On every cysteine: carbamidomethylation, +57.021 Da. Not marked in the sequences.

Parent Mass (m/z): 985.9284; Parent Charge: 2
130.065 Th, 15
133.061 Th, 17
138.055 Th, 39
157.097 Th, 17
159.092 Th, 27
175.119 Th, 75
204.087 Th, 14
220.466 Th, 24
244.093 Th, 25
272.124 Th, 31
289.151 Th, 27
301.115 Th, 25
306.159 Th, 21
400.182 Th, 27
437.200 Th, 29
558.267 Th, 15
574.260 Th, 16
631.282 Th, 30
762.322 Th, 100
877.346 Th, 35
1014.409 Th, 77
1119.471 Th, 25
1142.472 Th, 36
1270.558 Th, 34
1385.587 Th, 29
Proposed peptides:
#1 VGDQWDKQHDMGHMMR, 0.99
Molecular formula: C81H123N27O25S3; Calculated mass: 1969.8346 Da; Explained intensity: 80%; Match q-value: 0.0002; Neutral mass: 1969.842 Da; Residues whose order the peaks leave open: V1-G2
Fragment ions: [(157.097, "b2"), (159.092, "imm. W"), (175.119, "y1"), (244.093, "internal DQ"), (272.124, "b3"), (301.115, "internal GDQ"), (306.159, "y2"), (400.182, "b4"), (437.200, "y3"), (558.267, "internal QWDK"), (574.260, "y4"), (631.282, "y5"), (762.322, "y6"), (877.346, "y7"), (1014.409, "y8"), (1142.472, "y9"), (1270.558, "y10"), (1385.587, "y11")]

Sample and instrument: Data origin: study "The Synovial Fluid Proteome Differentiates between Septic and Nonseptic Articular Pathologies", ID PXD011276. Organism(s): Equus caballus. Sample conditions: material: synovial fluid; health: healthy; collection: post mortem, abattoir; extract: ProteoMiner low-abundance protein enrichment, on-bead tryptic digest. The proteins underwent trypsin digestion. Instrument: Q Exactive.